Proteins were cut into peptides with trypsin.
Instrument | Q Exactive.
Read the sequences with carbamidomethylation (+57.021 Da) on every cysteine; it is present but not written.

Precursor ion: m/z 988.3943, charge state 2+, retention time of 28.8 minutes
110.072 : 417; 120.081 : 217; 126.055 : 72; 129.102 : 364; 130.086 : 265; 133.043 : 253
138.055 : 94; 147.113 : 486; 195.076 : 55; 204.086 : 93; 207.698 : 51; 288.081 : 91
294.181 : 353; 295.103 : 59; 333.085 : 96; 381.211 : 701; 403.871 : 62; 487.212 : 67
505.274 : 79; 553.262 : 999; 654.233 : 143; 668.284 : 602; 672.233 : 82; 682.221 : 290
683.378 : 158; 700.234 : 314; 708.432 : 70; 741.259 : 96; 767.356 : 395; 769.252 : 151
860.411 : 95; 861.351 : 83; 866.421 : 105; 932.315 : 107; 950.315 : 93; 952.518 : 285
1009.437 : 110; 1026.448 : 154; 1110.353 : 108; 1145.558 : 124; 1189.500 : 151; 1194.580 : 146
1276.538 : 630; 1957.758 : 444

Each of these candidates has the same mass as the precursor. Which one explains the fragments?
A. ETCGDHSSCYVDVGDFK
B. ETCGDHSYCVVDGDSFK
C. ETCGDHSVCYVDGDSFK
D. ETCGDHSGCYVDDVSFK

Candidate B: ETCGDHSYCVVDGDSFK. The matched b and y ions number 5 for A, 13 for B, 9 for C and 6 for D.

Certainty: 99%
Assignments:
110.072  Imm-H
120.081  Imm-F
129.102  y1-H2O
130.086  y1-NH3
133.043  Imm-C(cam)
147.113  y1
288.081  int DGD
294.181  y2
333.085  int CGD
381.211  y3
553.262  y5
668.284  y6
672.233  a6
682.221  b6-H2O
700.234  b6
767.356  y7
769.252  b7-H2O
866.421  y8
932.315  b8-H2O
950.315  b8
1009.437  y9-NH3
1026.448  y9
1110.353  b9
1189.500  y10
1276.538  y11